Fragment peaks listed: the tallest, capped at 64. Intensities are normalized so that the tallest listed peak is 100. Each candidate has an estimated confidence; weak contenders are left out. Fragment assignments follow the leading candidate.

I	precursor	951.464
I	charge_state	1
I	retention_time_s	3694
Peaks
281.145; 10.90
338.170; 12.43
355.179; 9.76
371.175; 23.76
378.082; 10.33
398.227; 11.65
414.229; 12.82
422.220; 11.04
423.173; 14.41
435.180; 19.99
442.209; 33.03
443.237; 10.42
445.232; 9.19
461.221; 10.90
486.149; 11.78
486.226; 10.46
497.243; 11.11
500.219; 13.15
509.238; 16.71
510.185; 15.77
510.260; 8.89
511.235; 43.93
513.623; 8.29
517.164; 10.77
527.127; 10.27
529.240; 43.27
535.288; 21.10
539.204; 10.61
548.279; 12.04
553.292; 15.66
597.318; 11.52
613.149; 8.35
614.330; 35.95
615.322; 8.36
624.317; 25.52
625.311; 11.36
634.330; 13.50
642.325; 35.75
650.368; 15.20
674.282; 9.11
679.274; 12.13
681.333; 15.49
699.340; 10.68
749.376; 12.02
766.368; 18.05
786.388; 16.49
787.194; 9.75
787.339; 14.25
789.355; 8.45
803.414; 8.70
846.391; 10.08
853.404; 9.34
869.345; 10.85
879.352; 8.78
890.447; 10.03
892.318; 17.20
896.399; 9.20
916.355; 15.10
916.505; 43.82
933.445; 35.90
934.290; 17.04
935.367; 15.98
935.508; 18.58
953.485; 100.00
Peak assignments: 511.24: b5-H2O; 529.24: b5; 614.33: a6; 933.45: precursor-H2O; 642.33: b6; 442.21: b4; 624.32: b6-H2O; 371.18: b3; 786.39: b8; 681.33: b7-H2O; 749.38: y7-H2O; 625.31: b6-H2O isotope; 699.34: b7; 846.39: y8-H2O; 355.18: PWA internal; 510.26: y5
Top hit: SPWASLGSF (high, 99%)
Modified residues: none
Formula: C45H62N10O13
Calculated mass: 950.4498 Da
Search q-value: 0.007
From protein: Beta-1,3-N-acetylglucosaminyltransferase radical fringe (RFNG, Q9Y644)
Protein positions: 217-225
Stretches of unproven order: S1-W3

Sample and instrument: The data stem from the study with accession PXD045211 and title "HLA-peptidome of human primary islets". This sample is of Homo sapiens origin. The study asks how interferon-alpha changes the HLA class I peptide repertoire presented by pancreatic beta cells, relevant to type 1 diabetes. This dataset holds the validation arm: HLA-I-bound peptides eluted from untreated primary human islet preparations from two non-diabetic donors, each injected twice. Sample conditions: material: pancreatic islets; clinical group: non-diabetic donor; treatment: none (untreated); extract: HLA class I-bound peptides (W6/32 immunoprecipitation). No enzymatic digestion preceded the measurement of these peptides. Acquisition instrument: timsTOF SCP.